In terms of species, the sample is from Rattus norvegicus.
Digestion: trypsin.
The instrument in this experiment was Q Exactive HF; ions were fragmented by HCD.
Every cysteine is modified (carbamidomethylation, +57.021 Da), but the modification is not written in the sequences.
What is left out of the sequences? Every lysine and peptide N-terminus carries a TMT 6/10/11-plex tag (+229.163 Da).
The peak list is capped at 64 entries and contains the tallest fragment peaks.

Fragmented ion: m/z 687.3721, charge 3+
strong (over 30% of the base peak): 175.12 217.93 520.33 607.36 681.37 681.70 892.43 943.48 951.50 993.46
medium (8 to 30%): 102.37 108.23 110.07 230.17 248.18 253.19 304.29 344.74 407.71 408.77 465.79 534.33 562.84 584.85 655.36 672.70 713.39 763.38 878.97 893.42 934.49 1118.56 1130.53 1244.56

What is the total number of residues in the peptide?
13 residues in total.

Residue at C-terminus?
R, arginine.

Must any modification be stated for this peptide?
No modification to report.

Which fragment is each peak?
175.12	y1
763.38	y6
892.43	y7
993.46	y8
1130.53	y9
1244.56	y10
344.74	b2(2+)
408.77	b3(2+)
465.79	b4(2+)
534.33	b5(2+)
584.85	b6(2+)
713.39	b8(2+)
878.97	b11(2+)
943.48	b12(2+)
934.49	b12-H2O(2+)
681.37	parent-H2O(3+)
681.70	parent-NH3(3+)
110.07	immonium H
230.17	cleaved tag

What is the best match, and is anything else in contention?
1. KTQNHTEQTMVER: 0.99

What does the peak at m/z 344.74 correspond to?
Ion b2(2+) is the peak at m/z 344.74: the first 2 residues (KT), charge 2+.

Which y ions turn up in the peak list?
y1, y6, y7, y8, y9 and y10.

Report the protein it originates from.
NEDD4-binding protein 1 (N4bp1, D3ZT79), residues 429 to 441; number of other genes with the same peptide: 1.